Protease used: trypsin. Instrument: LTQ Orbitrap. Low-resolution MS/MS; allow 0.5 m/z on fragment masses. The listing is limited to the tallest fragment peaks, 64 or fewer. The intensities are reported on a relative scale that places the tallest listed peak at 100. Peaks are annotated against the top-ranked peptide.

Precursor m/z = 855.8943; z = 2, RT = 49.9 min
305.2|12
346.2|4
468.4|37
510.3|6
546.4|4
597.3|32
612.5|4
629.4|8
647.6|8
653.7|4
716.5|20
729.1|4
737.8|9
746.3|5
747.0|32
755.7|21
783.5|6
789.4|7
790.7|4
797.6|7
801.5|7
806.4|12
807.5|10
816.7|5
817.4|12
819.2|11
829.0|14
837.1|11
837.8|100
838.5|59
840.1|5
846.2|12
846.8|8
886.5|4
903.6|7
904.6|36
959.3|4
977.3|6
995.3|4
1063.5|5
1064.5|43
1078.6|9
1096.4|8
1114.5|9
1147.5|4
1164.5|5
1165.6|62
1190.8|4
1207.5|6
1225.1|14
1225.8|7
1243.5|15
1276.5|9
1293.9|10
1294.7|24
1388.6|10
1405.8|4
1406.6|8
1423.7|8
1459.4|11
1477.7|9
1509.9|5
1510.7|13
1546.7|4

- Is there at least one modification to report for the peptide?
  Yes, the peptide is modified: carbamidomethylation on C7 and a heavy SILAC label on K15.

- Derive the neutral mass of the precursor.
  1709.774 Da, i.e. (m/z − 1.00728) × 2.

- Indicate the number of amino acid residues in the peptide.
  The peptide is 15 residues long.

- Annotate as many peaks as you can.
  y6 = 716.5 | y7 +T = 817.4 | y8 +S = 904.6 | y9 +C[Carbamidomethyl] = 1064.5 | y10 +T = 1165.6 | y11 +E = 1294.7 | y12 +E = 1423.7 | y13 +S = 1510.7 | y13++ = 755.7 | y14++ +T = 806.4 | b5 = 546.4 | b6 +T = 647.6 | b9 +C[Carbamidomethyl]ST = 995.3 | y8-H2O = 886.5 | y10-H2O = 1147.5 | y11-H2O = 1276.5 | y12-H2O = 1405.8 | y12-NH3 = 1406.6 | y13-H2O++ = 747.0 | b6-H2O = 629.4 | b7-H2O = 789.4 | b9-H2O = 977.3

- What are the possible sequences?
  VTSEETC[Carbamidomethyl]STLEYASK[Label:13C(6)]
Confidence: 99%

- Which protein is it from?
  Kinesin-like protein CIN8 (CIN8, P27895), residues 459 to 473.

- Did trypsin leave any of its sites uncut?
  No missed sites.